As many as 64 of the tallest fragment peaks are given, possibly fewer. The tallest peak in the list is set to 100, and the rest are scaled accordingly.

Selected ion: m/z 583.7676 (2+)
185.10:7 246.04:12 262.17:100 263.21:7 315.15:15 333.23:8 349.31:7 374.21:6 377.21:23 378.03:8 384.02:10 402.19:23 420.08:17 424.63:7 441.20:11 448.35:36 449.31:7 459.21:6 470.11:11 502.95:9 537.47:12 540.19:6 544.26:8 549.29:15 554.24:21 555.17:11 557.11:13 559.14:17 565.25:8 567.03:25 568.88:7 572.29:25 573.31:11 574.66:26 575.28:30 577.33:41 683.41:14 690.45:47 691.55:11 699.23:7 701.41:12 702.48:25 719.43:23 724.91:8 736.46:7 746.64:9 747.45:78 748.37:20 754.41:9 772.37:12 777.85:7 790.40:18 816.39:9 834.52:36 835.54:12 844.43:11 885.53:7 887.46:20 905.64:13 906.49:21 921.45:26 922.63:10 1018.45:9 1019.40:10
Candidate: SGTSSGLQ[Deamidated]AN[Deamidated]SR
P(correct): 99%
Formula: C44H75N15O22
Calculated mass: 1165.5211 Da
Precursor error: -0.4 ppm
Cleavages seen: 9 of 11
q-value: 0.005
Source protein: Caprin family member 2 (Caprin2, A0ABK0M449)
Protein's organism: Rattus norvegicus
Measured neutral mass: 1165.521 Da
Stretches of unproven order: G2-T3, S11-R12
Assigned peaks: 262.17 (y2), 377.21 (y3), 448.35 (y4), 577.33 (y5), 690.45 (y6), 747.45 (y7), 374.21 (y7++), 834.52 (y8), 921.45 (y9), 540.19 (y11++), 246.04 (b3), 333.23 (b4), 719.43 (b8), 790.40 (b9), 315.15 (b4-H2O), 402.19 (b5-H2O), 459.21 (b6-H2O), 572.29 (b7-H2O), 701.41 (b8-H2O), 772.37 (b9-H2O), 887.46 (b10-H2O), 573.31 (b7-H2O 13C), 691.55 (y6 13C), 748.37 (y7 13C), 835.54 (y8 13C), 922.63 (y9 13C)

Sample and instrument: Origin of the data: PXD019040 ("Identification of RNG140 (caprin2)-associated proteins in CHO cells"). Species: Rattus norvegicus. The study looks for proteins that associate with the RNA-binding protein RNG140 (caprin2), which is involved in translational regulation. CHO cells stably expressing GFP or RNG140-GFP were immunoprecipitated with anti-GFP, and the co-precipitated proteins were identified by mass spectrometry. Sample details: strain: CHO; material: cells; genotype: stable expression of RNG140-GFP; treatment: anti-GFP immunoprecipitation; extract: immunoprecipitate, in-gel trypsin digest. Digested with trypsin. Tandem mass spectra were obtained on LTQ Orbitrap Elite. Low-resolution MS/MS; allow 0.5 m/z on fragment masses.